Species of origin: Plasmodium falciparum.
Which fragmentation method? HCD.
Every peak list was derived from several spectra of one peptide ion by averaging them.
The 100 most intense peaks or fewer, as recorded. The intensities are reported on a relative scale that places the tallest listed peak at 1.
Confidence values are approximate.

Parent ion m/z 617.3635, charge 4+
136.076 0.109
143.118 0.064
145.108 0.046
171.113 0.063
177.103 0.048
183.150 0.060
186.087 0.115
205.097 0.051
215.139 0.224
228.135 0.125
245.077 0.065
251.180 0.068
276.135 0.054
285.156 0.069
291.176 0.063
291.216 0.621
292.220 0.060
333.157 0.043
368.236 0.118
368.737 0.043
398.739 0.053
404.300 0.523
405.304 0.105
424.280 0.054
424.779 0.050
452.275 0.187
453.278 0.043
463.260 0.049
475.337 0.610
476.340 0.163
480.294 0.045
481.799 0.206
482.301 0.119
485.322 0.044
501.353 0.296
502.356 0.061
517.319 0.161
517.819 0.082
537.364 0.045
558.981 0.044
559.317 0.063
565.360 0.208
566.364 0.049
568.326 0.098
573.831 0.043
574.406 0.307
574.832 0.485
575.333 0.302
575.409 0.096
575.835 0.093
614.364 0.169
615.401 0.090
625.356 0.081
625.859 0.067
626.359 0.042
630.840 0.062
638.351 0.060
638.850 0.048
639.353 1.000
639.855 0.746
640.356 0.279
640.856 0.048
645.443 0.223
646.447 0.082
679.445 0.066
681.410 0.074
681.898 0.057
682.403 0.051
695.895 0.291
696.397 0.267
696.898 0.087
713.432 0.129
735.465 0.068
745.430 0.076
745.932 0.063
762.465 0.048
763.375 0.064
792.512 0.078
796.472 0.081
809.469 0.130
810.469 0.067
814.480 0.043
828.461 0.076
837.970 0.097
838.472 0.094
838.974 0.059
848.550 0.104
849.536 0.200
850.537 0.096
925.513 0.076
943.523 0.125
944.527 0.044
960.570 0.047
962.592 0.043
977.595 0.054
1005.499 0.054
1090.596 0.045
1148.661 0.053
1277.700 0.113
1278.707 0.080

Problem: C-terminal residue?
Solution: Lysine, K.

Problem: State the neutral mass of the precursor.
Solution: (m/z − 1.00728) × 4 = 2465.425 Da.

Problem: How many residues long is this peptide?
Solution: Residue count: 21.

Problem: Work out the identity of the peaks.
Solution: 639.353 [b11++] | 639.855 [b11++ iso1] | 291.216 [y1+] | 475.337 [y3+] | 404.300 [y2+] | 574.832 [b10++] | 574.406 [y4+] | 575.333 [b10++ iso1] | 695.895 [b12++] | 640.356 [b11++ iso2] | 696.397 [b12++ iso1] | 645.443 [y5+] | 565.360 [b4+] | 481.799 [b8++] | 849.536 [y7+] | 452.275 [b3+] | 476.340 [y3+ iso1] | 517.319 [b9++] | 228.135 [LN internal] | 482.301 [b8++ iso1] | 368.236 [b6++] | 186.087 [NA internal] | 1277.700 [b11+] | 405.304 [y2+ iso1] | 848.550 [b7+] | 837.970 [b15++] | 850.537 [y7+ iso1] | 575.409 [y4+ iso1] | 838.472 [b15++ iso1] | 575.835 [b10++ iso2] | 696.898 [b12++ iso2] | 646.447 [y5+ iso1] | 517.819 [b9++ iso1] | 1278.707 [b11+ iso1] | 792.512 [y6+] | 745.430 [b13++] | 285.156 [GLN internal] | 735.465 [b6+] | 245.077 [DE internal] | 143.118 [IG-CO internal] | 171.113 [IG internal] | 745.932 [b13++ iso1] | 630.840 [b11-NH3++] | 292.220 [y1+ iso1] | 838.974 [b15++ iso2] | 276.135 [GFA internal] | 977.595 [y8+] | 424.280 [a3+] | 1148.661 [b10+] | 205.097 [GF internal] | 566.364 [b4+ iso1] | 640.856 [b11++ iso3] | 177.103 [GF-CO internal] | 960.570 [y8-NH3+] | 145.108 [cleaved tag] | 537.364 [a4+] | 333.157 [QGF internal] | 368.737 [b6++ iso1] | 962.592 [b8+] | 453.278 [b3+ iso1]

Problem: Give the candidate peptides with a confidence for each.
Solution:
#1 (itraq4)-GLHIIGLNADEIVQGFAVALK(itraq4) (confidence 0.99)

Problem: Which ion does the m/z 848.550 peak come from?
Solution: Peak m/z 848.550 -> b7+: the first 7 residues (GLHIIGL), charge 1+.